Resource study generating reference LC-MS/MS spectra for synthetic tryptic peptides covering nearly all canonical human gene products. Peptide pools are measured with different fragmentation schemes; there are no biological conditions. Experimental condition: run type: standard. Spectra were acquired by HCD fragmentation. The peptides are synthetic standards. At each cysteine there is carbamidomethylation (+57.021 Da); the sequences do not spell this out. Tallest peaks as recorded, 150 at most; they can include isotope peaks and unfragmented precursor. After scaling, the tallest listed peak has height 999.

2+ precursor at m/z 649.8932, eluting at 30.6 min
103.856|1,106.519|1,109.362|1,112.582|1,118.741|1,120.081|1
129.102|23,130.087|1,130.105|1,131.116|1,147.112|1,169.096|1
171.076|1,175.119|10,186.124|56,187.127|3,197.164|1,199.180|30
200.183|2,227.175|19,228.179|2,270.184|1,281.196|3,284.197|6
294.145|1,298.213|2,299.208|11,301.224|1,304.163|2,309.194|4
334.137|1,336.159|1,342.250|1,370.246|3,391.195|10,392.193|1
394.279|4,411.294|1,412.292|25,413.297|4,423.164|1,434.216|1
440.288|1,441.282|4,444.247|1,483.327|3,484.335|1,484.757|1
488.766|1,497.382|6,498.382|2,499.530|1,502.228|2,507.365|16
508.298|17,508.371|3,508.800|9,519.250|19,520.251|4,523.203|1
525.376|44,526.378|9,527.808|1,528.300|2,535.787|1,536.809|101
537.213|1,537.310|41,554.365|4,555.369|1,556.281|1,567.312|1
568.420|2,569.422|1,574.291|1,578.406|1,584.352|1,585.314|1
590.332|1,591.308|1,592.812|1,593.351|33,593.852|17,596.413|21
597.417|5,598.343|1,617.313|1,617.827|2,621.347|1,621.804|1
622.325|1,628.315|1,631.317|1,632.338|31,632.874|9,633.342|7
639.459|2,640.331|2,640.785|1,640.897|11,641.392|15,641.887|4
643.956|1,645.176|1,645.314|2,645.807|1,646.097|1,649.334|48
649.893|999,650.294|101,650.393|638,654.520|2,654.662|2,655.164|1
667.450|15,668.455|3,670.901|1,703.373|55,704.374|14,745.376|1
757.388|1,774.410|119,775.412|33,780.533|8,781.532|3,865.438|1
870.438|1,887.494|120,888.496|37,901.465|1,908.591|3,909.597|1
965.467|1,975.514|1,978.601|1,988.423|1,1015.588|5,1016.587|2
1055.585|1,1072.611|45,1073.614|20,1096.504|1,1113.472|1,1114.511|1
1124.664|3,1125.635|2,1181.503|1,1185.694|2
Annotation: y1 = 175.119, y2 = 304.163, y3 = 391.195, y4 = 519.250, y5 = 632.338, y6 = 703.373, y7 = 774.410, y8 = 887.494, y8 2+ = 444.247, y9 = 1015.588, y9 2+ = 508.298, y10 = 1072.611, y10 2+ = 536.809, y11 = 1185.694, y11 2+ = 593.351, b2 = 227.175, b3 = 284.197, b4 = 412.292, b5 = 525.376, b6 = 596.413, b7 = 667.450, b8 = 780.533, b9 = 908.591, b11 = 1124.664, y4-NH3 = 502.228, y7-NH3 = 757.388, y10-NH3 = 1055.585, y10-H2O 2+ = 527.808, y10-NH3 2+ = 528.300, y11-H2O 2+ = 584.352, b4-H2O = 394.279, b5-H2O = 507.365, b6-H2O = 578.406, b10-NH3 = 978.601, a2 = 199.180, a5 = 497.382, a6 = 568.420, a7 = 639.459, precursor 2+ = 649.893, GK internal = 186.124, LGK internal = 299.208, GKLA internal = 370.246, GK internal isotope = 187.127, a2 isotope = 200.183, b2 isotope = 228.179, b4 isotope = 413.297, a5 isotope = 498.382, b5-H2O isotope = 508.371, y9 2+ isotope = 508.800, y4 isotope = 520.251, b5 isotope = 526.378, y10 2+ isotope = 537.310, a6 isotope = 569.422, y11 2+ isotope = 593.852, b6 isotope = 597.417, y5 isotope = 633.342, precursor 2+ isotope = 650.393, b7 isotope = 668.455, y6 isotope = 704.374, y7 isotope = 775.412, b8 isotope = 781.532, y8 isotope = 888.496, b9 isotope = 909.597, y9 isotope = 1016.587, y10 isotope = 1073.614
Top candidate: LLGKLAAIQSER, probability 99%
Modified residues: none; Molecular formula: C57H103N17O17; Calculated mass: 1297.7718 Da; Precursor error: +0.0 ppm; Matched intensity: 90%; Residues whose order the peaks leave open: none